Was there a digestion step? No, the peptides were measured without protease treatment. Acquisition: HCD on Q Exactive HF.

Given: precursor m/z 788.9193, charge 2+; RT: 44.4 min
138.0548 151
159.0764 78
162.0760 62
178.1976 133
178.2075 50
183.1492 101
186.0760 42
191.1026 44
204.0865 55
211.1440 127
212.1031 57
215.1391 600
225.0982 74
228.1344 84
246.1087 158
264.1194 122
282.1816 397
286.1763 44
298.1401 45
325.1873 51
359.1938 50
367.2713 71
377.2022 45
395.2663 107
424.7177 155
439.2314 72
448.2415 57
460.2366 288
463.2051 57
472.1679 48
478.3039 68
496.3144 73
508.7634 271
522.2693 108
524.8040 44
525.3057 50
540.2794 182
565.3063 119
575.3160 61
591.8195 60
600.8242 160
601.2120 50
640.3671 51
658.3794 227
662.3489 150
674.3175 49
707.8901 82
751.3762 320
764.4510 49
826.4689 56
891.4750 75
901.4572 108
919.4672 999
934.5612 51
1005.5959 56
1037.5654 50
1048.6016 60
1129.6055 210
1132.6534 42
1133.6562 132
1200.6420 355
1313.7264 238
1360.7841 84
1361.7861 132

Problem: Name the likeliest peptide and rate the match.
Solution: HSTITPNPAPIALTGS
Est. probability: 99%

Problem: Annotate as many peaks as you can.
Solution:
mz,ion
264.1194,y3
377.2022,y4
448.2415,y5
658.3794,y7
826.4689,y9
1037.5654,y11
225.0982,b2
439.2314,b4
540.2794,b5
751.3762,b7
424.7177,b8++
919.4672,b9
460.2366,b9++
508.7634,b10++
1129.6055,b11
565.3063,b11++
1200.6420,b12
600.8242,b12++
1313.7264,b13
707.8901,b14++
246.1087,y3-H2O
359.1938,y4-H2O
640.3671,y7-H2O
522.2693,b5-H2O
901.4572,b9-H2O
591.8195,b12-H2O++
891.4750,a9
159.0764,int. TG
183.1492,int. PI-CO
211.1440,int. PI
212.1031,int. PN
215.1391,int. TI
282.1816,int. API
286.1763,int. ALT
395.2663,int. PIAL
496.3144,int. PIALT

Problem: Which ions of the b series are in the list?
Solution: b2, b4, b5, b7, b8, b9, b10, b11, b12, b13 and b14.

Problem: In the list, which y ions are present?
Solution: y3, y4, y5, y7, y9 and y11.